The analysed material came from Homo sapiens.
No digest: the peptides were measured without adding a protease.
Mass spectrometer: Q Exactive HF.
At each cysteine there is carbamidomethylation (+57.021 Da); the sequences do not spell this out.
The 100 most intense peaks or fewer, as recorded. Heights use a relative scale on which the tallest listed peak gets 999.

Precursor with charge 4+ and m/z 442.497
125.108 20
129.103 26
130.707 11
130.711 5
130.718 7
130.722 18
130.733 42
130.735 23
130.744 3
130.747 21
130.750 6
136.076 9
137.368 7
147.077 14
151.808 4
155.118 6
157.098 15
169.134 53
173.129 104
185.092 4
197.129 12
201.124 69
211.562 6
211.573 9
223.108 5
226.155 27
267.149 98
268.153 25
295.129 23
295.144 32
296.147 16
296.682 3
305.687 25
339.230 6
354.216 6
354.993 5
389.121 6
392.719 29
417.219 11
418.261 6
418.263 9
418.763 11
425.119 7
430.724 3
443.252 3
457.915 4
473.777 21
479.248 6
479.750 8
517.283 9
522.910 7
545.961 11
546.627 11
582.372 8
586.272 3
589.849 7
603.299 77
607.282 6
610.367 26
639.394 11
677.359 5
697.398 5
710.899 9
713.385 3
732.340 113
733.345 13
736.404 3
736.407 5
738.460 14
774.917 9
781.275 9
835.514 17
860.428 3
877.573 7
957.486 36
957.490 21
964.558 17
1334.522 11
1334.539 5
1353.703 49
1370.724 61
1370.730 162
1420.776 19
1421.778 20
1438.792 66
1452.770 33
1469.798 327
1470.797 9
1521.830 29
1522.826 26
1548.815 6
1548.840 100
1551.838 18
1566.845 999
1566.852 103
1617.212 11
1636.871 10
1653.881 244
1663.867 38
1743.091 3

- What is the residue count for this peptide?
  The peptide is 15 residues long.

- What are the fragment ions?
  147.077 y1
417.219 y3
603.299 y4
732.340 y5
430.724 y6++
957.490 y7
479.248 y7++
1370.730 y11
1469.798 y12
1566.852 y13
1653.881 y14
201.124 b2
610.367 b6
305.687 b6++
586.272 y4-NH3
1353.703 y11-NH3
677.359 y11-NH3++
1452.770 y12-NH3
1548.840 y13-H2O
774.917 y13-H2O++
296.682 b6-H2O++
173.129 a2
582.372 a6
129.103 int. VG-CO
157.098 int. VG
169.134 int. PV-CO
185.092 int. SP
197.129 int. PV
226.155 int. PK
733.345 y5 isotope
1470.797 y12 isotope

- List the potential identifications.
  * LSPVGRVTPKEWRNQ, probability 0.99

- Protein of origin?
  Cytochrome c oxidase subunit 7B, mitochondrial (COX7B, P24311), residues 66 to 80.